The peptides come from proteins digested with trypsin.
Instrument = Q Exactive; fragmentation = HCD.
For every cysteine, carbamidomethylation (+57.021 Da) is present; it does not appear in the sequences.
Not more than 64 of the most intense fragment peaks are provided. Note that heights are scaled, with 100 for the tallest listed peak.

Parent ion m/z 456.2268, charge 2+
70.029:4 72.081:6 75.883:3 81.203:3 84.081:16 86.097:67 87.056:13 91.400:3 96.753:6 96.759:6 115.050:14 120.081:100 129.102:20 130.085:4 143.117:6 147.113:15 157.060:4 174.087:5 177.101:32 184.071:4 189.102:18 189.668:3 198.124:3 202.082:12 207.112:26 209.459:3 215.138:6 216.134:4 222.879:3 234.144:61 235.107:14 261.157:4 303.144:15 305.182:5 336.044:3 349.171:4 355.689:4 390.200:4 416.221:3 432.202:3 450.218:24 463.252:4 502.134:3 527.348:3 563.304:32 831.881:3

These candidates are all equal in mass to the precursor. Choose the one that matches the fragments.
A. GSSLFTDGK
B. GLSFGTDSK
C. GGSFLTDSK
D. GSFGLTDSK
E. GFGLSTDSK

C, i.e. GGSFLTDSK.

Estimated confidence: confident
Fragment annotation: 84.081: immonium K-NH3 | 86.097: immonium L/I | 87.056: a2 | 115.050: b2 | 120.081: immonium F | 129.102: y1-H2O | 130.085: y1-NH3 | 147.113: y1 | 174.087: a3 | 184.071: b3-H2O | 202.082: b3 | 207.112: SF-CO internal | 215.138: LT internal | 216.134: y2-H2O | 234.144: y2 | 235.107: SF internal | 261.157: FL internal | 349.171: y3 | 355.689: y6(2+) | 390.200: y7-H2O(2+) | 450.218: y4 | 563.304: y5